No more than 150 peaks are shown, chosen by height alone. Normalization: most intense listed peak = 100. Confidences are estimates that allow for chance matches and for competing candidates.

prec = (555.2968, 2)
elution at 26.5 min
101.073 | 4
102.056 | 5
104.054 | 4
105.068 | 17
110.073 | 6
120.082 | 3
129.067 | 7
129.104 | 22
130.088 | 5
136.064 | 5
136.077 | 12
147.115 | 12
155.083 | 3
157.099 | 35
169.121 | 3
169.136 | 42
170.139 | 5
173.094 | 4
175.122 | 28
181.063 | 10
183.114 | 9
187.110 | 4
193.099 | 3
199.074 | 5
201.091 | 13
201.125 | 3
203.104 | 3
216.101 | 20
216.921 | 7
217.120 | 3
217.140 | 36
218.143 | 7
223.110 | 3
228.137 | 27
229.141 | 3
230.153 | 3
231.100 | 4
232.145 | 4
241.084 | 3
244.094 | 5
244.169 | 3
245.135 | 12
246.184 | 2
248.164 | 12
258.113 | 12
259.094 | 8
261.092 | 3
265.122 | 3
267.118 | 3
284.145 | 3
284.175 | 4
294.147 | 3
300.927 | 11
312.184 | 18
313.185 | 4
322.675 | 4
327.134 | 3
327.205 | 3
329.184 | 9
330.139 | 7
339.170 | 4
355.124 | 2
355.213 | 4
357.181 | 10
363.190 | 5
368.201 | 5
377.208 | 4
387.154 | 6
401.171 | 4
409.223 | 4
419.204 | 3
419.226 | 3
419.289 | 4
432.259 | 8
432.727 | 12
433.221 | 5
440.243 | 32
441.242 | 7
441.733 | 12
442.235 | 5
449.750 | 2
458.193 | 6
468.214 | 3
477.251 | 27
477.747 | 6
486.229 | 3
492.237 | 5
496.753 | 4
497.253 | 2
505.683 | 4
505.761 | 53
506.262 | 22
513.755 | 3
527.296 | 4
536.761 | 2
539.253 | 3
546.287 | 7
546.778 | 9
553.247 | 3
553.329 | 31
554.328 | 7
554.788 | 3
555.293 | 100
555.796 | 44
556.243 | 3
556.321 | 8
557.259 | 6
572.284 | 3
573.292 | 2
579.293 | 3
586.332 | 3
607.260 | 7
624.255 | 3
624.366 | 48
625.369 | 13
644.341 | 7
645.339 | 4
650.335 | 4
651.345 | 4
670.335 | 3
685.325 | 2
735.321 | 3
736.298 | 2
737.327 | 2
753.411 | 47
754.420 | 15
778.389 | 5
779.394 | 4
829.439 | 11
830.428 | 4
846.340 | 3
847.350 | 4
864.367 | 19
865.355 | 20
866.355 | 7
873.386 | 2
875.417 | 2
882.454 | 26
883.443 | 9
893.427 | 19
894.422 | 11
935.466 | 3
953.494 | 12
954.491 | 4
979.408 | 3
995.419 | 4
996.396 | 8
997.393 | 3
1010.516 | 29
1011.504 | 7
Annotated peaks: 175.122 -> y1 +R, 312.184 -> y2 +H, 440.243 -> y3 +Q, 553.329 -> y4 +I, 624.366 -> y5 +A, 753.411 -> y6 +E, 377.208 -> y6^2, 882.454 -> y7 +E, 441.733 -> y7^2, 953.494 -> y8 +A, 477.251 -> y8^2, 1010.516 -> y9 +G, 505.761 -> y9^2, 157.099 -> b2 +VG, 228.137 -> b3 +A, 357.181 -> b4 +E, 486.229 -> b5 +E, 557.259 -> b6 +A, 935.466 -> b9 +IQH, 368.201 -> y6-18^2, 432.727 -> y7-18^2, 433.221 -> y7-17^2, 496.753 -> y9-18^2, 339.170 -> b4-18, 468.214 -> b5-18, 539.253 -> b6-18, 129.104 -> a2, 329.184 -> a4, 546.287 -> precursor-18^2, 546.778 -> precursor-17^2, 555.293 -> precursor^2, 129.067 -> internal GA, 173.094 -> internal AE-28, 201.091 -> internal AE, 231.100 -> internal EE-28, 241.084 -> internal EE-18, 258.113 -> internal GAE, 259.094 -> internal EE, 387.154 -> internal GAEE, 401.171 -> internal AEEA, 442.235 -> internal EAIQ, 101.073 -> immonium Q, 102.056 -> immonium E, 110.073 -> immonium H, 229.141 -> b3+i, 313.185 -> y2+i, 497.253 -> y9-18^2+i, 506.262 -> y9^2+i, 554.328 -> y4+i, 555.796 -> precursor^2+i, 625.369 -> y5+i, 754.420 -> y6+i, 954.491 -> y8+i
Sequence: VGAEEAIQHR
Conf.: 99%
PTMs: none; Formula: C46H76N16O16; Precursor error: +14.9 ppm; Matched intensity: 58%; Protein: D-alanine aminotransferase (dat, A0A7Z8CYZ4)
Further peaks fit a co-eluting peptide: LMEENEDTK/2 at m/z 554.75, with 147.115 -> y1, 245.135 -> b2, 248.164 -> y2, 363.190 -> y3, 492.237 -> y4, 735.321 -> y6, 864.367 -> y7, 995.419 -> y8

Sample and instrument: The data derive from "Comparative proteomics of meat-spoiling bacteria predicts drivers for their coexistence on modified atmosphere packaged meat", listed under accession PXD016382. Recorded for this sample: material: bacterial cells; medium: meat simulation medium; time: exponential growth phase. The digesting enzyme was trypsin. Acquisition details: instrument Q Exactive HF-X, fragmentation HCD.